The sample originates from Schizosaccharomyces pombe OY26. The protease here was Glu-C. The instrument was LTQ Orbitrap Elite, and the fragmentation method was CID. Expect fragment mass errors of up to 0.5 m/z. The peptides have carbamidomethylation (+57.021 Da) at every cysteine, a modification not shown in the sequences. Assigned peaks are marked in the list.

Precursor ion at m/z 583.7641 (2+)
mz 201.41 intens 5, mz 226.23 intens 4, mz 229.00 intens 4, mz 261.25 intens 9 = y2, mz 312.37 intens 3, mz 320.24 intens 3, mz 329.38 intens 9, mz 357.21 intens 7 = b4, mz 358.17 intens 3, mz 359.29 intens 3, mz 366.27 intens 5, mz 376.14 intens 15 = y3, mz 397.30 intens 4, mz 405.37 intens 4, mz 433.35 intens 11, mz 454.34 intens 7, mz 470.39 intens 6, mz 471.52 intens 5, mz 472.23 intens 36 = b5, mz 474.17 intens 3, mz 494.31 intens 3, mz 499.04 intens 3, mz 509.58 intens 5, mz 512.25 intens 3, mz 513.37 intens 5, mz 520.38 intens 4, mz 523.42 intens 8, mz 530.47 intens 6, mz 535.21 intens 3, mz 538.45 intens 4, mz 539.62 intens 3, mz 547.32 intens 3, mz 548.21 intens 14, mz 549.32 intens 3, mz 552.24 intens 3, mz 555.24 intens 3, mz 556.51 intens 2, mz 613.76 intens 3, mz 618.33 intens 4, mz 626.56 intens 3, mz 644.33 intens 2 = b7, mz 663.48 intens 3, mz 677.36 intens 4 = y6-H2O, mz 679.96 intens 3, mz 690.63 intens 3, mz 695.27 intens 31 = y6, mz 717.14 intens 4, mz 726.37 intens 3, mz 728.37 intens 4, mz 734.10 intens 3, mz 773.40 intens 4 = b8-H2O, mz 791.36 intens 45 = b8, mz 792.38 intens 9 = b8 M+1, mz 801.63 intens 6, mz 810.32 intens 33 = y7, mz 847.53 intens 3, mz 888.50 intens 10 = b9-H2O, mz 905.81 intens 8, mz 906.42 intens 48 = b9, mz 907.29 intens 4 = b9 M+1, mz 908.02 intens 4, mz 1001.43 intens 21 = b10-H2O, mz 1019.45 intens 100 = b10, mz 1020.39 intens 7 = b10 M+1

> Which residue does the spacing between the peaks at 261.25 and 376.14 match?
Here the gap is 114.89, a match for aspartate (D) with its residue mass of 115.03.

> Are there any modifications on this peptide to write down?
No.

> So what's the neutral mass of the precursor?
1165.514 Da, from (m/z − 1.00728) × 2.

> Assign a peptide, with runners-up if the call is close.
1. ATALDDGFDIE (prob. 99%)

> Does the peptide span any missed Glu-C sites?
Missed sites: 0.

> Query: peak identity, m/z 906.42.
It is b9 at m/z 906.42: the first 9 residues (ATALDDGFD), charge 1+.

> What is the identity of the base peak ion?
m/z 1019.45, ion b10, the first 10 residues (ATALDDGFDI), charge 1+.